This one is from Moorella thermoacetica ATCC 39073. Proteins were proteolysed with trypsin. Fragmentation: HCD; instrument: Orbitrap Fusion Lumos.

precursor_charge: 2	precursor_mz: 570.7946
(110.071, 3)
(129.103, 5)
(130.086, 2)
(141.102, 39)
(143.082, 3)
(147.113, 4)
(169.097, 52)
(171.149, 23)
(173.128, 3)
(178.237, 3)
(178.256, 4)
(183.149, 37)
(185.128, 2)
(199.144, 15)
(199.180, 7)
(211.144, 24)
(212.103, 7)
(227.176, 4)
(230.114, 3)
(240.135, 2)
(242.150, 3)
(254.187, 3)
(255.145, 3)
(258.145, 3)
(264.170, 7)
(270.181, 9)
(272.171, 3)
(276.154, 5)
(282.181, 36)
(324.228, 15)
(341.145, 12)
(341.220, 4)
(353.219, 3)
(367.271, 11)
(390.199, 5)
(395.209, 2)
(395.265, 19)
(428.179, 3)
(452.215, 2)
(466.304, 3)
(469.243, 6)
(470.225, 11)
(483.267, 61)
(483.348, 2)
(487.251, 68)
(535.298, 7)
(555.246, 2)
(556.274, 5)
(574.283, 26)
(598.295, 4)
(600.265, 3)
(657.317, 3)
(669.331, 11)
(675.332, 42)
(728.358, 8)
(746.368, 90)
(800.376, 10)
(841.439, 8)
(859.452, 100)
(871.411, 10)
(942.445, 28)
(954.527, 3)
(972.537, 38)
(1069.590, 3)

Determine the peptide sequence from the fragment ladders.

The precursor appears at m/z 570.7946 with charge 2+; its neutral mass is 1139.575 Da.

y ladder, read from the C-terminal end, beginning with water plus a proton (19.018):
y2 272.171: +253.153 = possibly P + R
y4 483.267: +211.096 = possibly N + P
y5 598.295: +115.028 = D
y6 669.331: +71.036 = A
y7 800.376: +131.045 = M
y8 871.411: +71.035 = A
y9 942.445: +71.034 = A
Delta mass, final y ion to intact peptide (MH+): 198.14 = possibly V + V

b ladder (N-terminus first), start = proton (1.007):
b2 199.144: +198.137 = possibly V + V
b3 270.181: +71.037 = A
b4 341.220: +71.039 = A

From these steps alone: [198.137]AAMAD[211.096][253.153].

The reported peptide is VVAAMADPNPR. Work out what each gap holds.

198.137 = VV (calculated 198.137)
211.096 = PN (calculated 211.096)
253.153 = PR (calculated 253.154)
The whole peptide comes to 1139.576 Da, against 1139.575 measured.

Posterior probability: 99%
Peak labels: a(2) at 171.149, b(2) at 199.144, y(2)-NH3 at 255.145, b(3) at 270.181, y(2) at 272.171, b(4) at 341.220, y(4) at 483.267, y(5) at 598.295, y(6) at 669.331, y(7) at 800.376, y(8) at 871.411, y(9) at 942.445
Likely co-fragmented peptide: APILATSPNEK (2+), giving y(1) at 147.113, b(2) at 169.097, y(2) at 276.154, b(3) at 282.181, y(3) at 390.199, b(4) at 395.265, b(5) at 466.304, y(4) at 487.251, y(5) at 574.283, y(6) at 675.332, y(7) at 746.368, y(8) at 859.452, y(9) at 972.537, y(10) at 1069.590